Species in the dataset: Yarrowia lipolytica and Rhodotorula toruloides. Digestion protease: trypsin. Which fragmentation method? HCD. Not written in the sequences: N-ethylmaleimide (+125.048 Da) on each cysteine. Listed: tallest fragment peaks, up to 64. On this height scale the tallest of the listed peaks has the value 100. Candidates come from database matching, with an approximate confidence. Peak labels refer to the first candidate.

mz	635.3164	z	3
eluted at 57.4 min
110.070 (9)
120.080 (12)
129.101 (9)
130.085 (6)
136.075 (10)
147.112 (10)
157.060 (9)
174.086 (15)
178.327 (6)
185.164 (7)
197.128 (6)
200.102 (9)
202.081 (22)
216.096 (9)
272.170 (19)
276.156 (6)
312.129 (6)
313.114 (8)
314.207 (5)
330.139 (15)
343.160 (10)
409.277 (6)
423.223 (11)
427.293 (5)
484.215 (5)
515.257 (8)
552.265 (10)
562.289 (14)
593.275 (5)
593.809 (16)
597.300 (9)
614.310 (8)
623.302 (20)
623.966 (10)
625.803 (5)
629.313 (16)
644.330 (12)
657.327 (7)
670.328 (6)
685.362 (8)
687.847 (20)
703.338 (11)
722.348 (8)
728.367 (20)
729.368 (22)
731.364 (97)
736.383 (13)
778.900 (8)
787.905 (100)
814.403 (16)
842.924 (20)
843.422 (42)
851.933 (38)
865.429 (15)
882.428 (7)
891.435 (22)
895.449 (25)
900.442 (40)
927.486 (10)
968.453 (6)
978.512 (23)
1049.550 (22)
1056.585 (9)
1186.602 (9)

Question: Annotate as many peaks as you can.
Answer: 147.112 (y1) | 276.156 (y2) | 423.223 (y3) | 552.265 (y4) | 623.302 (y5) | 736.383 (y6) | 865.429 (y7) | 978.512 (y8) | 1049.550 (y9) | 1186.602 (y10) | 593.809 (y10²⁺) | 644.330 (y11²⁺) | 687.847 (y12²⁺) | 731.364 (y13²⁺) | 787.905 (y14²⁺) | 851.933 (y15²⁺) | 895.449 (y16²⁺) | 597.300 (y16³⁺) | 202.081 (b2) | 330.139 (b3) | 129.101 (y1-H2O) | 130.085 (y1-NH3) | 778.900 (y14-H2O²⁺) | 842.924 (y15-H2O²⁺) | 843.422 (y15-NH3²⁺) | 312.129 (b3-H2O) | 313.114 (b3-NH3) | 174.086 (a2) | 629.313 (parent-H2O³⁺) | 216.096 (internal SQ) | 110.070 (Imm-H) | 120.080 (Imm-F)

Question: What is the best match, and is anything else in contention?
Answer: NSQLSSTHALEIAEFEK
ID confidence: 99%
Close rivals: nothing close